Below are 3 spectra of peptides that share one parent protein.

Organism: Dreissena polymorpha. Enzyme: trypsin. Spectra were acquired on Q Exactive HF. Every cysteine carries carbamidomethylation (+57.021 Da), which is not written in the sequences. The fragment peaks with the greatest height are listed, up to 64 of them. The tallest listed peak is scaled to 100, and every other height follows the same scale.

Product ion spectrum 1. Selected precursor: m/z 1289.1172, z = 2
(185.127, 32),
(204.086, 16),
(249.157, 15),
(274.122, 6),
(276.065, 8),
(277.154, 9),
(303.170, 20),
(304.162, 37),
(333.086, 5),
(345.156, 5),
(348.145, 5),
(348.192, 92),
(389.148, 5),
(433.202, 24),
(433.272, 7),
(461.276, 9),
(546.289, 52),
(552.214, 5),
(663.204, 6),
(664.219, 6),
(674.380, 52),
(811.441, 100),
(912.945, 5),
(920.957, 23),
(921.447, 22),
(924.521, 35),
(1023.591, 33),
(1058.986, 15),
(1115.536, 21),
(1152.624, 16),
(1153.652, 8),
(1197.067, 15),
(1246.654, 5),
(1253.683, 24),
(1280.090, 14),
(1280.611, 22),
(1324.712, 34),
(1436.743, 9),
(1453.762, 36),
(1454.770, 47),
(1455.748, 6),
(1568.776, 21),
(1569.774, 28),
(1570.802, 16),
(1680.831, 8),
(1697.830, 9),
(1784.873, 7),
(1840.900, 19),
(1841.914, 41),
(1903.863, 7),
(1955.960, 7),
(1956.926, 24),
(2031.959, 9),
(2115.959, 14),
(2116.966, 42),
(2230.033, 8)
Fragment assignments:
y6+: 811.441
b3+: 348.192
y4+: 546.289
y5+: 674.380
y12+ iso1: 1454.770
y18+: 2116.966
y16+: 1841.914
y2+: 304.162
y12+: 1453.762
y7+: 924.521
y11+: 1324.712
y8+: 1023.591
b2+: 185.127
y13+ iso1: 1569.774
y3+: 433.202
y10+: 1253.683
y17+: 1956.926
y16++: 921.447
precursor-NH3++: 1280.611
y19++: 1115.536
y13+: 1568.776
y9+: 1152.624
y20++: 1197.067
int IY-CO: 249.157
y18++: 1058.986
precursor-H2O++: 1280.090
int IY: 277.154
y14+: 1697.830
y12-NH3+: 1436.743
b18+: 2031.959
b4+: 461.276
int CD: 276.065
y19+: 2230.033
y14-NH3+: 1680.831
y15+: 1784.873
b17+: 1903.863
int IC: 274.122
int CDG: 333.086
y16-NH3++: 912.945
int ICD: 389.148
int YICD: 552.214
Top hit: AIYICDGSQ(deam)DEATEVIHKLEER (85%) / something else (15%)

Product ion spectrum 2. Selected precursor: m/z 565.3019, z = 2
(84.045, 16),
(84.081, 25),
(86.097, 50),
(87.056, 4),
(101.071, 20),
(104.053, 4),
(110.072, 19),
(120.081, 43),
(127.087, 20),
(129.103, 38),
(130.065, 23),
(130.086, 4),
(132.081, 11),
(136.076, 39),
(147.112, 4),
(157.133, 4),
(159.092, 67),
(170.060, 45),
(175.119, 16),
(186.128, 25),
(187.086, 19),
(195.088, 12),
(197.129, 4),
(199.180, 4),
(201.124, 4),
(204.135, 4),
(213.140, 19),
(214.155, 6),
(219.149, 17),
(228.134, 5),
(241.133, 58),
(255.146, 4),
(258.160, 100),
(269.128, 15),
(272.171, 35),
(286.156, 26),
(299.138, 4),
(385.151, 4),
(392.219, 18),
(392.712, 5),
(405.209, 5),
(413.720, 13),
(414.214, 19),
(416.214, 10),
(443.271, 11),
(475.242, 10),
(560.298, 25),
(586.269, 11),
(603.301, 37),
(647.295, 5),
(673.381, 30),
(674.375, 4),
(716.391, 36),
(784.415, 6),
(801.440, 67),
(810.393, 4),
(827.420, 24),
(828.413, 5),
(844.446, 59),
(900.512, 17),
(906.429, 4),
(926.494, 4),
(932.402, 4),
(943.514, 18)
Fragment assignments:
a2+: 258.160
W immonium: 159.092
y6+: 844.446
L/I immonium: 86.097
y4+: 603.301
y5+: 716.391
y2+: 272.171
b2+: 286.156
y6-NH3+: 827.420
Q immonium: 101.071
b3+: 414.214
y7+: 943.514
Q-NH3 immonium: 84.045
y1+: 175.119
y3+: 443.271
int VQ: 228.134
y2-NH3+: 255.146
y7-NH3+: 926.494
Top hit: WVQICK(carb)PR (90%)

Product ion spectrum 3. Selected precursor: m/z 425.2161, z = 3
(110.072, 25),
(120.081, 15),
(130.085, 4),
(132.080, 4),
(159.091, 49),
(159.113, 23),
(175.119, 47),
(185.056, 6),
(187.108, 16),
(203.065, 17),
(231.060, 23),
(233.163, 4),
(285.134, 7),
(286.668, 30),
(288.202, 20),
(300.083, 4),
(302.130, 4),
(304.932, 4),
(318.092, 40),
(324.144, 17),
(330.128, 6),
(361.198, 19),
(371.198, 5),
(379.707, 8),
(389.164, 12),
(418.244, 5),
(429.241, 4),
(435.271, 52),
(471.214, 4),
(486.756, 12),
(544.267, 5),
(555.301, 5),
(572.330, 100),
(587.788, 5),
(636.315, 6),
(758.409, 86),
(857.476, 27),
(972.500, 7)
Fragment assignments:
y4+: 572.330
y5+: 758.409
y3+: 435.271
W immonium: 159.091
y1+: 175.119
int SN(deam)D: 318.092
y4++: 286.668
y6+: 857.476
H immonium: 110.072
int N(deam)D: 231.060
a2+: 159.113
y2+: 288.202
int SN(deam): 203.065
int WH: 324.144
b2+: 187.108
F immonium: 120.081
y7++: 486.756
y5++: 379.707
y7+: 972.500
int HF: 285.134
int N(deam)DV: 330.128
int SN(deam)-H2O: 185.056
y9++: 587.788
y4-NH3+: 555.301
y3-NH3+: 418.244
y5-NH3++: 371.198
y8++: 544.267
int WHF: 471.214
int SN(deam)D-H2O: 300.083
b3+: 302.130
y6++: 429.241
Top hit: VSN(deam)DVWHFLR (99%)

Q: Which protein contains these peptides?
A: phosphoenolpyruvate carboxykinase (GTP) (DPMN_174514, A0A9D4E6I1).

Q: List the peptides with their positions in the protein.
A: WVQICKPR (52-59), AIYICDGSQDEATEVIHKLEER (60-81), VSNDVWHFLR (194-203).

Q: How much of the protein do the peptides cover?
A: The protein has 650 residues and they cover 40 of them (6%).